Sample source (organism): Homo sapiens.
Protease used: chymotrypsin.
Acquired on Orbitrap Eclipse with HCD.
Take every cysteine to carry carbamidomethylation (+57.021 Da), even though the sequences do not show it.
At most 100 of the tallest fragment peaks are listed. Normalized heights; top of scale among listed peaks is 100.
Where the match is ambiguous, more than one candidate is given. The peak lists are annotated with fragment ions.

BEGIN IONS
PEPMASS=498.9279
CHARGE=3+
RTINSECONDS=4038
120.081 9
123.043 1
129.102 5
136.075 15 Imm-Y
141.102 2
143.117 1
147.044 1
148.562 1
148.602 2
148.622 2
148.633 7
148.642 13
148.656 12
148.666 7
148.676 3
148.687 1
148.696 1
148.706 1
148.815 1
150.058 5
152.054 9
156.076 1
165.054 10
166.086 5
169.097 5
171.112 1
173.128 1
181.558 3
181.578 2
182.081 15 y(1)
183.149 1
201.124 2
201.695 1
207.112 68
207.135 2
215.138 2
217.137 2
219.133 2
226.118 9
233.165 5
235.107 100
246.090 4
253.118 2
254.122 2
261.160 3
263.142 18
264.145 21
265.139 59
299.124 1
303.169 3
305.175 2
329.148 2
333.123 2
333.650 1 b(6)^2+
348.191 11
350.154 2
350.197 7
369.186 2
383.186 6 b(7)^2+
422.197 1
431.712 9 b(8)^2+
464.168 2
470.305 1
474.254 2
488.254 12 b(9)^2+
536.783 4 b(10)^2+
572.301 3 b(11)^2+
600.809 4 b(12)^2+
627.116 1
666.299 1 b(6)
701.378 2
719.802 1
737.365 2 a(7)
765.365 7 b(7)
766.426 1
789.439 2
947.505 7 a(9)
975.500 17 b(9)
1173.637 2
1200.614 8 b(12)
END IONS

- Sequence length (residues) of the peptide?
  Residue count: 14.

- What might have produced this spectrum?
  DAHGREVPLPAGIY (0.99)

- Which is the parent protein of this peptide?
  General transcription and DNA repair factor IIH helicase subunit XPD (ERCC2, P18074), residues 162 to 175.

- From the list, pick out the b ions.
  b6, b7, b8, b9, b10, b11 and b12.

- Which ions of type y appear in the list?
  y1.